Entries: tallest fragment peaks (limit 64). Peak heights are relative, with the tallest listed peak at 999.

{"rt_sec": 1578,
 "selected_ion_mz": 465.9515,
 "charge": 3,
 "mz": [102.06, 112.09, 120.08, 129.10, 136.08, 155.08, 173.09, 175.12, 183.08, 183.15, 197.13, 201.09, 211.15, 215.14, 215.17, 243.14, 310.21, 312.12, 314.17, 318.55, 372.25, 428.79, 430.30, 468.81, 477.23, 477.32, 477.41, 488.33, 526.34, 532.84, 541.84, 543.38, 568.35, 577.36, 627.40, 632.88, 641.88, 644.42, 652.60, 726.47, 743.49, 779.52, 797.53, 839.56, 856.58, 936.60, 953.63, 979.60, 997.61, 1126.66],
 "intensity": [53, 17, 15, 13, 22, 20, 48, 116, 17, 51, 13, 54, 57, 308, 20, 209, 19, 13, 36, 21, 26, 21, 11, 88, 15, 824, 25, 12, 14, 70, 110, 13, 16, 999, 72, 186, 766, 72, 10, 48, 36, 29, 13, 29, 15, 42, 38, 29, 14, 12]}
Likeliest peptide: IEAEPLVTLVRR, 0.99
Mods: none
Molecular formula: C62H110N18O18
Mass error: +5.8 ppm
Cleavages seen: 10 of 11
Order not fixed by the main ion series: V10-R11
Annotation: 175.12: y1 | 430.30: y3 | 543.38: y4 | 644.42: y5 | 743.49: y6 | 372.25: y6 2+ | 856.58: y7 | 428.79: y7 2+ | 953.63: y8 | 477.32: y8 2+ | 541.84: y9 2+ | 577.36: y10 2+ | 641.88: y11 2+ | 243.14: b2 | 314.17: b3 | 526.34: y4-NH3 | 627.40: y5-NH3 | 726.47: y6-NH3 | 839.56: y7-NH3 | 936.60: y8-NH3 | 468.81: y8-NH3 2+ | 532.84: y9-H2O 2+ | 568.35: y10-H2O 2+ | 632.88: y11-H2O 2+ | 215.14: a2 | 173.09: int EA-CO | 183.08: int EA-H2O | 183.15: int PL-CO | 201.09: int EA | 211.15: int PL | 310.21: int PLV | 102.06: Imm-E | 112.09: Imm-R-NH3

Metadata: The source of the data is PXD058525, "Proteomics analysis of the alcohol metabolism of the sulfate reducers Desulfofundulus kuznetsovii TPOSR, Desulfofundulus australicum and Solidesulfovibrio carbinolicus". Experimental condition: material: cells; genotype: wild type; treatment: electron donor: ethanol; dose: 20 mM; medium: sulfate basal medium with cobalt and vitamin B12; time: mid-exponential phase. Digestion: trypsin. Spectra from Orbitrap Exploris 480, fragmentation method HCD.